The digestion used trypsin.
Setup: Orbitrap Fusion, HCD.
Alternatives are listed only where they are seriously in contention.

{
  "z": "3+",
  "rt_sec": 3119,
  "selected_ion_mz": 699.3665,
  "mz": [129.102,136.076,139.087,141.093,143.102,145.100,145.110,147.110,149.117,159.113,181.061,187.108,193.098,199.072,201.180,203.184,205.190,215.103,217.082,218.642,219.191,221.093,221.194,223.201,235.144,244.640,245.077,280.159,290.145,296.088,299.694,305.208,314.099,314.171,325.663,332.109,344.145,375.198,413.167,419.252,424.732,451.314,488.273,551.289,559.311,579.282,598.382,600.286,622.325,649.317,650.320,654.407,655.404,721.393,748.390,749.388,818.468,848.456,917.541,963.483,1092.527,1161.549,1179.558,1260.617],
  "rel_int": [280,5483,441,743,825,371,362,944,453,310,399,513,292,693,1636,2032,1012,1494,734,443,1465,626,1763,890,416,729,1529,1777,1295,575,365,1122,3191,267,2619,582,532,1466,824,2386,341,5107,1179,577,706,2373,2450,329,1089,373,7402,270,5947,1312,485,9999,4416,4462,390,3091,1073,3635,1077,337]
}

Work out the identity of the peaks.
mz,ion
136.076,immonium Y
159.113,int. SV-CO
187.108,int. SV
193.098,int. YG-CO
199.072,int. ES-H2O
215.103,int. VD
217.082,int. ES
221.093,int. YG
245.077,int. DE
299.694,y2 2+
314.099,int. DES-H2O
314.171,int. VVD
332.109,int. DES
344.145,int. VDE
419.252,b1
451.314,y1
551.289,a2
579.282,b2
598.382,y2
622.325,a3
650.320,b3
655.404,y3
721.393,a4
749.388,b4
818.468,y4
848.456,b5
917.541,y5
963.483,b6
1092.527,b7
1161.549,b8-H2O
1179.558,b8
1260.617,b9-H2O

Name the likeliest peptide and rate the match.
[+304.2054]-NC[+57.0215]AVVDESVYGFK[+304.2054]
P(correct): 99%

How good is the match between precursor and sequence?
Expected m/z 699.3696; deviation -4.4 ppm.

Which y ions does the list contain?
y1, y2, y3, y4 and y5.